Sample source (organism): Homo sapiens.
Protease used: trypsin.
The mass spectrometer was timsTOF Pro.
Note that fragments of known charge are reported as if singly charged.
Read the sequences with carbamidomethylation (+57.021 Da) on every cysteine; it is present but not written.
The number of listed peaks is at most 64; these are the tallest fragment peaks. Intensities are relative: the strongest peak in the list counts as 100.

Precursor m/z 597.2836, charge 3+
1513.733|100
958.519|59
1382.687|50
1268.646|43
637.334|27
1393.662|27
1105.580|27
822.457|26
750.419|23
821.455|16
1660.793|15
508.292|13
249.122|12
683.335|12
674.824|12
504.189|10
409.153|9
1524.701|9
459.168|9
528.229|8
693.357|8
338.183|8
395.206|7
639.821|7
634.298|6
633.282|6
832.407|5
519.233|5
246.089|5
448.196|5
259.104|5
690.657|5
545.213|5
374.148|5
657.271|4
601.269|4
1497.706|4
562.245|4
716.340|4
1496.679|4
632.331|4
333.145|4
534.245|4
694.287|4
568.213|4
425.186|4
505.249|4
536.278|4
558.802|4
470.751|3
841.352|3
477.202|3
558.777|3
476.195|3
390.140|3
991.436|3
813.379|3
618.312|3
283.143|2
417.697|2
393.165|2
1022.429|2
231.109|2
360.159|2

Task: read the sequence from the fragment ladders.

Precursor (3+) at m/z 597.2836: neutral mass 1788.829 Da.

y series, C-terminal residue first, counted from water plus a proton (19.018):
y2 338.183: +319.165 = a gap consistent with R + Y
y3 395.206: +57.023 = G
y4 508.292: +113.086 = L/I
y5 637.334: +129.042 = E
y6 750.419: +113.085 = L/I
y7 821.455: +71.036 = A
y8 958.519: +137.064 = H
y9 1105.580: +147.061 = F
y10 1268.646: +163.066 = Y
y11 1382.687: +114.041 = N
y12 1513.733: +131.046 = M
y13 1660.793: +147.060 = F
Taking the last y ion from MH+ leaves 129.04 = E

From these steps alone: EFMNYFHALELG<gap 319.165>. I and L are not distinguished.

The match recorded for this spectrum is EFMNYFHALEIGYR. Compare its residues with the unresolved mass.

Gap 319.165 -> YR (319.164)
Peptide mass: 1788.829 Da (calculated).

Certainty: 99%
Fragment matches: a2 at 249.122; y2 at 338.183; y3 at 395.206; int MNY at 409.153; int NYF at 425.186; int YFH at 448.196; y8-H2O²⁺ at 470.751; b7-H2O²⁺ at 476.195; b4-H2O at 504.189; y12³⁺ at 505.249; y4 at 508.292; int YFHA at 519.233; int NYFH at 562.245; y5 at 637.334; y11-NH3²⁺ at 683.335; y6 at 750.419; y7 at 821.455; y8 at 958.519; b8-H2O at 1022.429; y9 at 1105.580; y10 at 1268.646; y11 at 1382.687; y12 at 1513.733; y13 at 1660.793